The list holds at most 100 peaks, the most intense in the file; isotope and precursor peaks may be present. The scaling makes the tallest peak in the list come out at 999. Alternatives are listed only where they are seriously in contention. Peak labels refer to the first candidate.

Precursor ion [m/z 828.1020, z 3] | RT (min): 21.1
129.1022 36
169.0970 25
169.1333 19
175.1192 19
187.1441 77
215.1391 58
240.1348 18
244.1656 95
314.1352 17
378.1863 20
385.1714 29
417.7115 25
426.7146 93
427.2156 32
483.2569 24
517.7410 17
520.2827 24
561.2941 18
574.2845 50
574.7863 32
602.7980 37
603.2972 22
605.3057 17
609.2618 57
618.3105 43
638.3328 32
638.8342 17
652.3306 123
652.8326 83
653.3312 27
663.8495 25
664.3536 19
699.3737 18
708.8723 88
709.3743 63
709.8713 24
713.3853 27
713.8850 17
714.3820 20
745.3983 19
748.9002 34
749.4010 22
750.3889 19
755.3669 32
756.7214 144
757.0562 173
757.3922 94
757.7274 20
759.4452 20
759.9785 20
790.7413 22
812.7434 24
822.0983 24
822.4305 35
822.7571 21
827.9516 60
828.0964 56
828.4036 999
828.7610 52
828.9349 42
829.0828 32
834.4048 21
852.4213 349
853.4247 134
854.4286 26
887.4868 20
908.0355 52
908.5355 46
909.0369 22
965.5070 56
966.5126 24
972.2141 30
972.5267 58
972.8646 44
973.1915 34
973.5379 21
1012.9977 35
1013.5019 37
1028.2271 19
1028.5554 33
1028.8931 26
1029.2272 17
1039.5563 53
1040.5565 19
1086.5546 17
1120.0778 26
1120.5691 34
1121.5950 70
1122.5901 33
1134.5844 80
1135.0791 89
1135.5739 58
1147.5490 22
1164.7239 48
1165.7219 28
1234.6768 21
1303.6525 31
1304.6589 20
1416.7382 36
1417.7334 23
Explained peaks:
852.4213,y(8)
757.0562,y(21) 3+ isotope
756.7214,y(21) 3+
853.4247,y(8) isotope
244.1656,y(2)
757.3922,y(21) 3+ 2nd isotope
426.7146,y(8) 2+
1135.0791,y(21) 2+ isotope
1134.5844,y(21) 2+
187.1441,a(2)
1121.5950,y(11)
215.1391,b(2)
1135.5739,y(21) 2+ 2nd isotope
609.2618,internal PHGSTE
965.5070,y(9)
828.0964,prec 3+
618.3105,y(6)
129.1022,y(1)-H2O
822.4305,prec-H2O 3+ isotope
1122.5901,y(11) isotope
427.2156,y(8) 2+ isotope
755.3669,y(7)
854.4286,y(8) 2nd isotope
1120.0778,b(21) 2+
417.7115,y(8)-H2O 2+
822.0983,prec-H2O 3+
966.5126,y(9) isotope
483.2569,y(9) 2+
1234.6768,y(12)
834.4048,y(8)-H2O
757.7274,y(21) 3+ 3rd isotope
378.1863,y(7) 2+
750.3889,b(14)-H2O 2+
699.3737,y(13) 2+
561.2941,y(5)
Candidate: LTPTEKDKDGYLGVIPHGSTEPK [near certain, 99%]
Mods: none
Theoretical neutral mass: 2481.2751 Da
Cleavages seen: 10 of 22
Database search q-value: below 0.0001
Protein match: Putative ATP/GTP-binding protein (Amuc_0066, B2ULC2)
Position in protein: 64-86
Species: Akkermansia muciniphila
Neutral mass: 2481.284 Da
Order not fixed by the main ion series: L1-T2, P3-G10, G13-V14, S19-E21, P22-K23

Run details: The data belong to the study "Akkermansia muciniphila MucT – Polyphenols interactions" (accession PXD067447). organism=Akkermansia muciniphila ATCC BAA-835. Experimental condition: strain: MucT (ATCC BAA-835); material: cells; medium: basal medium; treatment: vehicle control; time: 21 h. Protease: trypsin. Recorded with HCD fragmentation (instrument: Orbitrap Exploris 480).